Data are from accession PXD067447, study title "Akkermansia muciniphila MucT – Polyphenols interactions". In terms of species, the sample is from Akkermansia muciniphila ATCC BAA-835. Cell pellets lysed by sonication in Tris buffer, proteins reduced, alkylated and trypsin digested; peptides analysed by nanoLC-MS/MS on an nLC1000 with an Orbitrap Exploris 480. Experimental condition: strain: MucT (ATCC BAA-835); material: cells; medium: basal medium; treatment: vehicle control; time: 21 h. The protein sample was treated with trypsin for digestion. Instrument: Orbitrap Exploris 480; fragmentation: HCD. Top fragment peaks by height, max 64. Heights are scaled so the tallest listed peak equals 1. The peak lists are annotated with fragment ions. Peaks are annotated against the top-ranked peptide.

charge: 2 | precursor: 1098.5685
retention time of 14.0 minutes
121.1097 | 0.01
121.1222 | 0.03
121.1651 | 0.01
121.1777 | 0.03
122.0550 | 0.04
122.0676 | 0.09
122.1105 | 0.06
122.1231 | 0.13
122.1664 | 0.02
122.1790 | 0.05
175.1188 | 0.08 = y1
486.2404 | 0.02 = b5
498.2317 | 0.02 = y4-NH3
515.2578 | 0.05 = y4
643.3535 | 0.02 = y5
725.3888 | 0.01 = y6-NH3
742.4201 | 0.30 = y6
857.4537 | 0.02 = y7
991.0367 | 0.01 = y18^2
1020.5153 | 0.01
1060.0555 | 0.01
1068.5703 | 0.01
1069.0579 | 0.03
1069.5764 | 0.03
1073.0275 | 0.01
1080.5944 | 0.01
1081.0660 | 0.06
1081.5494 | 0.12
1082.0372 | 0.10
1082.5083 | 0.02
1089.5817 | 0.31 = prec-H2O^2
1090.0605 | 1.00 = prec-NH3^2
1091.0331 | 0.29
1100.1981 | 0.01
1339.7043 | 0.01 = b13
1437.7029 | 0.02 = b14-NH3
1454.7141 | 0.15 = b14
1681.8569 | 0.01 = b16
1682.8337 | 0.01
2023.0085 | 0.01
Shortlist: {"QSGGRGQYGHVVIDVKPNER": 0.90}
Error: +1.3 ppm; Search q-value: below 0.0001; Source protein: Elongation factor G (fusA, B2UMU2)